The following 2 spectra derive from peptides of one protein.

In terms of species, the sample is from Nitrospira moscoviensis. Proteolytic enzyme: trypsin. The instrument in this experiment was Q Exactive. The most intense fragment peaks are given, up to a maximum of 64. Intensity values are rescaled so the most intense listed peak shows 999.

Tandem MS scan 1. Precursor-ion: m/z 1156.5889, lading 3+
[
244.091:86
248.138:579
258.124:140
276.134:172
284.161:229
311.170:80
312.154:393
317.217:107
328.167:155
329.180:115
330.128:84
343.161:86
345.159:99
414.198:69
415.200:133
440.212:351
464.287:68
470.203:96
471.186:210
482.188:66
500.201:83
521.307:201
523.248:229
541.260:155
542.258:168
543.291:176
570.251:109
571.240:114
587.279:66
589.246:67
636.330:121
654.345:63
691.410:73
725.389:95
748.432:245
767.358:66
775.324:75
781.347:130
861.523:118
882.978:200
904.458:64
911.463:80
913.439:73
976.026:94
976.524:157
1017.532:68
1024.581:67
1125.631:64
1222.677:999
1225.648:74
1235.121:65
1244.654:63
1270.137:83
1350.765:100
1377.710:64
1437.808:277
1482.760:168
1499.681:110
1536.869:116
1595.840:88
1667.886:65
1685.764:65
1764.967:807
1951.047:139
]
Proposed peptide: QFPDVQTIAEESTAWPMVSKPTYLGGLGFGLK (confidence 0.99)
Ion assignments: 317.217: y3, 464.287: y4, 521.307: y5, 691.410: y7, 748.432: y8, 861.523: y9, 1024.581: y10, 1125.631: y11, 1222.677: y12, 1350.765: y13, 1437.808: y14, 1536.869: y15, 1764.967: y17, 882.978: y17++, 1951.047: y18, 976.026: y18++, 1270.137: y24++, 276.134: b2, 587.279: b5, 258.124: b2-H2O, 470.203: b4-H2O, 471.186: b4-NH3, 570.251: b5-NH3, 911.463: b8-H2O, 1499.681: b14-H2O, 1685.764: b15-H2O, 248.138: a2, 311.170: int. VQT-H2O, 312.154: int. PDV, 328.167: int. PMV, 329.180: int. VQT, 330.128: int. AEE, 343.161: int. DVQ, 415.200: int. PMVS, 440.212: int. PDVQ, 541.260: int. PDVQT, 543.291: int. PMVSK, 654.345: int. PDVQTI, 976.524: y18++ isotope

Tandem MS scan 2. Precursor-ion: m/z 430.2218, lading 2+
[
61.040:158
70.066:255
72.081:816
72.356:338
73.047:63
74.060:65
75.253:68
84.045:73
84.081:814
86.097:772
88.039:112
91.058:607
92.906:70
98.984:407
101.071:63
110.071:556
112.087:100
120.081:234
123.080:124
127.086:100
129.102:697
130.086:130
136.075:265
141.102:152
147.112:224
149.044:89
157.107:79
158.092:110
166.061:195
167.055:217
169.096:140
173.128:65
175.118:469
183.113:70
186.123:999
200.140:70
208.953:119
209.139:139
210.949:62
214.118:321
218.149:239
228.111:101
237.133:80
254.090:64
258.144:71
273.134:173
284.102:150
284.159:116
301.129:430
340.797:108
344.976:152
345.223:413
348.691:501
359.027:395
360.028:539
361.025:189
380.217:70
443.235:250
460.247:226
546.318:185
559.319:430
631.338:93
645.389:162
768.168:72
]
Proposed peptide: YHVDGIR (confidence 0.99)
Ion assignments: 175.118: y1, 345.223: y3, 460.247: y4, 559.319: y5, 348.691: y6++, 301.129: b2, 157.107: y1-H2O, 158.092: y1-NH3, 273.134: a2, 72.081: imm(V), 86.097: imm(L/I), 88.039: imm(D), 110.071: imm(H), 112.087: imm(R-NH3), 136.075: imm(Y)

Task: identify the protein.
1,4-alpha-glucan branching enzyme GlgB (glgB, A0A0K2GH17).

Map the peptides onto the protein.
YHVDGIR (314-320), QFPDVQTIAEESTAWPMVSKPTYLGGLGFGLK (366-397).

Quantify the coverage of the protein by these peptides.
Residue count: 39 covered of 645 total (6%).